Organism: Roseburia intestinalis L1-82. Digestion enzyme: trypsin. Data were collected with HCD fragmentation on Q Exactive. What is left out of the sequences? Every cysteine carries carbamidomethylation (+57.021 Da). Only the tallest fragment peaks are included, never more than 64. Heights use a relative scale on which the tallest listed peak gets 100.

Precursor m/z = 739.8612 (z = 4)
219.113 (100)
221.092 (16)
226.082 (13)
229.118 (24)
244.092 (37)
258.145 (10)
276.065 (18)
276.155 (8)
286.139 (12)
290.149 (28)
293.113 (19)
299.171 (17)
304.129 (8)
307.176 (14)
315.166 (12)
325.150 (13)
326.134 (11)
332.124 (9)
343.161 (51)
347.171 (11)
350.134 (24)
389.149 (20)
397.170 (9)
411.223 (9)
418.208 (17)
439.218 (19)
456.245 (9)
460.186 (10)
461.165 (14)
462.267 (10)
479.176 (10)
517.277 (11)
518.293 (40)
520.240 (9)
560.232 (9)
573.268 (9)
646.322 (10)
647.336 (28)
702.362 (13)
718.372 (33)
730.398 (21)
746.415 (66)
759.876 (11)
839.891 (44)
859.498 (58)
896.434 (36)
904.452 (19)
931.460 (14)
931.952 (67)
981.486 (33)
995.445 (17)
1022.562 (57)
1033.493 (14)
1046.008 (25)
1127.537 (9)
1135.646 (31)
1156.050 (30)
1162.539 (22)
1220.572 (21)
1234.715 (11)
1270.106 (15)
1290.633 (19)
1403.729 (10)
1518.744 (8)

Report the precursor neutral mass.
Neutral mass: 2955.416 Da; formula: (m/z − 1.00728) × 4.

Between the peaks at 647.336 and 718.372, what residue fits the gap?
The two peaks differ by 71.036; this matches alanine (A), residue mass 71.037.

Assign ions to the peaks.
276.155: y2, 518.293: y5, 647.336: y6, 718.372: y7, 904.452: y8, 1033.493: y9, 1162.539: y10, 1290.633: y11, 1403.729: y12, 702.362: y12^2, 1518.744: y13, 759.876: y13^2, 839.891: y14^2, 896.434: y15^2, 931.952: y16^2, 981.486: y17^2, 1046.008: y18^2, 1127.537: y19^2, 1156.050: y20^2, 1220.572: y21^2, 1270.106: y22^2, 219.113: b2, 290.149: b3, 418.208: b4, 517.277: b5, 646.322: b6, 995.445: b9, 258.145: y2-H2O, 315.166: y6-H2O^2, 221.092: int GY, 226.082: int EGG-H2O, 229.118: int VE, 244.092: int EGG, 276.065: int CD, 286.139: int VEG, 293.113: int YE, 299.171: int AQV, 332.124: int EGY-H2O, 347.171: int FAQ, 350.134: int EGY, 389.149: int LCD, 460.186: int ALCD, 479.176: int EGYE, 573.268: int KQ[+0.9840]EW

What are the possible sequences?
AFAQVEGYEVALCDIKQ[+0.9840]EWAEGGKEK (very strong)

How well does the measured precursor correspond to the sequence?
Expected m/z 739.8563; deviation +6.6 ppm.

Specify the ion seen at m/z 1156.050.
m/z 1156.050 is due to y20^2, that is, the last 20 residues (GYEVALCDIKQEWAEGGKEK), charge 2+.

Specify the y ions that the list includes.
y2, y5, y6, y7, y8, y9, y10, y11, y12, y13, y14, y15, y16, y17, y18, y19, y20, y21 and y22.

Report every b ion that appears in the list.
b2, b3, b4, b5, b6 and b9.